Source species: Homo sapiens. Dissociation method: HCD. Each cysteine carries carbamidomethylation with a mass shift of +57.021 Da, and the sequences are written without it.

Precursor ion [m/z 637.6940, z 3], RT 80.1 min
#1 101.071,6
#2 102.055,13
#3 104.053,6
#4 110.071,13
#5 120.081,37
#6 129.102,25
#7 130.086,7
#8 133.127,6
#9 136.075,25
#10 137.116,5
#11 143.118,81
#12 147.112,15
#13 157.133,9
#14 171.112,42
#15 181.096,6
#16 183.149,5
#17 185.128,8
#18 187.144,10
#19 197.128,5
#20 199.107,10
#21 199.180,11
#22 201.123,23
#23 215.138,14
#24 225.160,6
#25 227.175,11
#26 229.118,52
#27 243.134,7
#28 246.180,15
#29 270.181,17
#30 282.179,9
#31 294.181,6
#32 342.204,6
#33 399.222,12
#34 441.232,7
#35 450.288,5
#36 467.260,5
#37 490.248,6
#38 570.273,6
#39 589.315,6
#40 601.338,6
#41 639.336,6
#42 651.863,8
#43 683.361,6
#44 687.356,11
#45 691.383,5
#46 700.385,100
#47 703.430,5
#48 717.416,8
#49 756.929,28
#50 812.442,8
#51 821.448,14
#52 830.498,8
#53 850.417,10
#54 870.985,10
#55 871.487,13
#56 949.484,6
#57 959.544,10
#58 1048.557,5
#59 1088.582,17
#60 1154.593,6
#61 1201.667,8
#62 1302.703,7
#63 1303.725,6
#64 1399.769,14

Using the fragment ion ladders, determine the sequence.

The precursor at m/z 637.6940 with charge 3+ has a neutral mass of 1910.060 Da.

y ions in order from the C-terminus, measured from water plus a proton (19.018):
y1 147.112: +128.094 = K
y2 246.180: +99.068 = V
y4 490.248: +244.068 = tentatively D + E, order unknown
y5 589.315: +99.067 = V
y6 717.416: +128.101 = K
y7 830.498: +113.082 = L/I
y8 959.544: +129.046 = E
y9 1088.582: +129.038 = E
y10 1201.667: +113.085 = L/I
y11 1302.703: +101.036 = T
y12 1399.769: +97.066 = P
What is left from the last y ion to MH+: 511.30 = an unresolved gap

Reading the b ions from the N-terminus, with a proton (1.007) as the start:
b2 171.112: +170.105 = tentatively A + V, or G + L/I, order unknown
b3 270.181: +99.069 = V
b4 399.222: +129.041 = E

Given the precursor mass, the b ion at 399.222 and the y ion at 1399.769 break bonds that are 113.08 apart: L/I

Putting the steps together: (170.105 Da)VELPTLEELKV(244.068 Da)VK. This is not a full sequence. L = Leu or Ile.

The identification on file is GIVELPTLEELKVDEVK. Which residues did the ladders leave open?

Gap 170.105 -> GI (170.106)
Gap 244.068 -> DE (244.070)
Its calculated mass is 1910.061 Da, and the precursor gives 1910.060.

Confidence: 99%
Matched peaks: 102.055 = Imm-E, 129.102 = y1-H2O, 130.086 = y1-NH3, 143.118 = a2, 147.112 = y1, 171.112 = b2, 181.096 = internal PT-H2O, 187.144 = internal TL-CO, 197.128 = internal TL-H2O, 199.107 = internal PT, 201.123 = internal VE-CO, 215.138 = internal TL, 229.118 = internal VE, 243.134 = internal EL, 246.180 = y2, 270.181 = b3, 342.204 = internal IVE, 399.222 = b4, 441.232 = internal ELPT, 490.248 = y4, 570.273 = internal PTLEE, 589.315 = y5, 601.338 = y10^2, 651.863 = y11^2, 683.361 = internal PTLEEL, 691.383 = y12-H2O^2, 700.385 = y12^2, 717.416 = y6, 756.929 = y13^2, 812.442 = y14-H2O^2, 821.448 = y14^2, 830.498 = y7, 870.985 = y15^2, 871.487 = y15^2 M+1, 959.544 = y8, 1088.582 = y9, 1201.667 = y10, 1302.703 = y11, 1399.769 = y12